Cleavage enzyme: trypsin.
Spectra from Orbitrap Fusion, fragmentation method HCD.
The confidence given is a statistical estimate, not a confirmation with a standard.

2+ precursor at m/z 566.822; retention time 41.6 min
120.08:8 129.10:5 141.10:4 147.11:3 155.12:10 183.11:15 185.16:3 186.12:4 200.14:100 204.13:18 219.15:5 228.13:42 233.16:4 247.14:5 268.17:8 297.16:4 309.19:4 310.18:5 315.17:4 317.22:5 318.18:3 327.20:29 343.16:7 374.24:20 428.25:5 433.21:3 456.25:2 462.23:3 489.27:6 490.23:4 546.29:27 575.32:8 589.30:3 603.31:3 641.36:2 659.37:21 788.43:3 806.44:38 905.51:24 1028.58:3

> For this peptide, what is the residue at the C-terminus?
The residue is lysine (K).

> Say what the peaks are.
y1 at 147.11, y2 at 204.13, y3 at 317.22, y4 at 374.24, y5 at 489.27, y6 at 546.29, y7 at 659.37, y8 at 806.44, y9 at 905.51, b2 at 228.13, b3 at 327.20, y1-H2O at 129.10, y2-H2O at 186.12, y7-H2O at 641.36, y8-H2O at 788.43, b3-H2O at 309.19, b3-NH3 at 310.18, a2 at 200.14, int(VF-CO) at 219.15, int(VF) at 247.14, int(FLG) at 318.18, int(LGDG) at 343.16, int(FLGD) at 433.21, imm(F) at 120.08

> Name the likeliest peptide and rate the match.
#1 NLVFLGDGIGK (0.99)

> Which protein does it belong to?
Pectinesterase (BVRB_1g020730, A0A0J8BEJ9, Beta vulgaris), residues 281 to 291.